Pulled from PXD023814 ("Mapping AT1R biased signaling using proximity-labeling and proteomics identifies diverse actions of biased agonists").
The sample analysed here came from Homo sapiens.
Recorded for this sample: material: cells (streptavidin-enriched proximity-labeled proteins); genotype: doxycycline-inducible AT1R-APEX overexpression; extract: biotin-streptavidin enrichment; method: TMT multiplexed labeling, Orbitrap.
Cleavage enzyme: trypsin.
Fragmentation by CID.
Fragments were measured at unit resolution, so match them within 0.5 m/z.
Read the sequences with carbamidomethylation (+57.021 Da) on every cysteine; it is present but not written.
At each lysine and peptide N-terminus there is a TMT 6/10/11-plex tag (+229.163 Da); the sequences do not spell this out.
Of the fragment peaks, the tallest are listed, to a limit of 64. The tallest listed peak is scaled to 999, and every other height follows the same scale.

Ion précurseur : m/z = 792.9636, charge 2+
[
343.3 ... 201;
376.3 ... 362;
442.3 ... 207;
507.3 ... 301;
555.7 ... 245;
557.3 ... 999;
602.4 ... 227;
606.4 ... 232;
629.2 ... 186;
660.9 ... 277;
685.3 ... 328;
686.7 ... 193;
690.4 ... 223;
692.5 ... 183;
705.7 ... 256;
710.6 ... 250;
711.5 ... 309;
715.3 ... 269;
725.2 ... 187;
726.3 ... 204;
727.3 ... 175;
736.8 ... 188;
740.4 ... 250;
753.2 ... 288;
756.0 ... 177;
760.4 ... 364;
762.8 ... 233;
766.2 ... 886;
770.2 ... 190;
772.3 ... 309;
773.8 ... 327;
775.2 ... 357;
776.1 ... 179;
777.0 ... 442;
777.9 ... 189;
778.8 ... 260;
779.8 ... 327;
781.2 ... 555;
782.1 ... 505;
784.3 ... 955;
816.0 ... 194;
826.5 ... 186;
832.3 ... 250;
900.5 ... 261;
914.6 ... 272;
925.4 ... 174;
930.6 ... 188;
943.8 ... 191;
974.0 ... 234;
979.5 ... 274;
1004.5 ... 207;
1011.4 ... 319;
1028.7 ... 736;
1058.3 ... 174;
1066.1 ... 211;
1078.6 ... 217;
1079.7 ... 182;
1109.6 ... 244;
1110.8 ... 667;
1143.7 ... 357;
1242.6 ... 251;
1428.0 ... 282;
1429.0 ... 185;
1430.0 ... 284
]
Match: LVDQFFVMK (confident, 99%)
Formula: C70[13C]8H123N13[15N]2O17S; Precursor mass error: -1.6 ppm; Explained intensity: 32%; Backbone bonds with an ion: 8 of 8; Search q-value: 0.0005; From protein: Dedicator of cytokinesis protein 4 (DOCK4, Q8N1I0); Location: 1576-1584; Residues the ladder does not order: none
Labelled peaks:
376.3,y1 +K
507.3,y2 +M
606.4,y3 +V
900.5,y5 +FF
1028.7,y6 +Q
1143.7,y7 +D
1242.6,y8 +V
343.3,b1 +L
442.3,b2 +V
557.3,b3 +D
685.3,b4 +Q
832.3,b5 +F
979.5,b6 +F
1078.6,b7 +V
784.3,parent-H2O^2+
1079.7,b7 M+1